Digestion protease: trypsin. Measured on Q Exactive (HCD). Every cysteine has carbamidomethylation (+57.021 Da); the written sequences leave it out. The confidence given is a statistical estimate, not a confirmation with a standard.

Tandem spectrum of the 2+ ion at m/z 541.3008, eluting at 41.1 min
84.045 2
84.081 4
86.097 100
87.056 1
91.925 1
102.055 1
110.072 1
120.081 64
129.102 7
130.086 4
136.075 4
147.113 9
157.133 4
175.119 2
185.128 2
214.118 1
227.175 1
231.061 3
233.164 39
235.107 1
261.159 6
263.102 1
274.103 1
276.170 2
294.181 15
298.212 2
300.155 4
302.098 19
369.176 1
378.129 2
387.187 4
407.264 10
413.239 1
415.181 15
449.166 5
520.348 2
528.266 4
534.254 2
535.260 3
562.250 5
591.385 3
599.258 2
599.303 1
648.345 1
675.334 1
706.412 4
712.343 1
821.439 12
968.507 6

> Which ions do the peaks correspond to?
imm(K-17) = 84.081, imm(L/I) = 86.097, imm(F) = 120.081, y1-18 = 129.102, y1-17 = 130.086, y1 = 147.113, int(AI-28) = 157.133, int(AI) = 185.128, int(II) = 227.175, int(DD) = 231.061, a2 = 233.164, int(FD-28) = 235.107, b2 = 261.159, int(FD) = 263.102, y2-18 = 276.170, y2 = 294.181, int(AII) = 298.212, int(DAI) = 300.155, int(DDA) = 302.098, int(FDD) = 378.129, y3 = 407.264, int(DAII) = 413.239, int(DDAI) = 415.181, int(FDDA) = 449.166, y4 = 520.348, a5 = 534.254, b5 = 562.250, y5 = 591.385, b6 = 675.334, y6 = 706.412, y7 = 821.439, y8 = 968.507

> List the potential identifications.
LFDDAIIFK (0.99)

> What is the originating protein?
Transcriptional regulator, CdaR (Cthe_1861, A3DGK3, Acetivibrio thermocellus), residues 337 to 345.

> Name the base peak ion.
The signal at m/z 86.097 is annotated imm(L/I): the immonium ion of leucine or isoleucine.

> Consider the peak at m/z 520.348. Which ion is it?
At m/z 520.348: y4, corresponding to the last 4 residues (IIFK), charge 1+.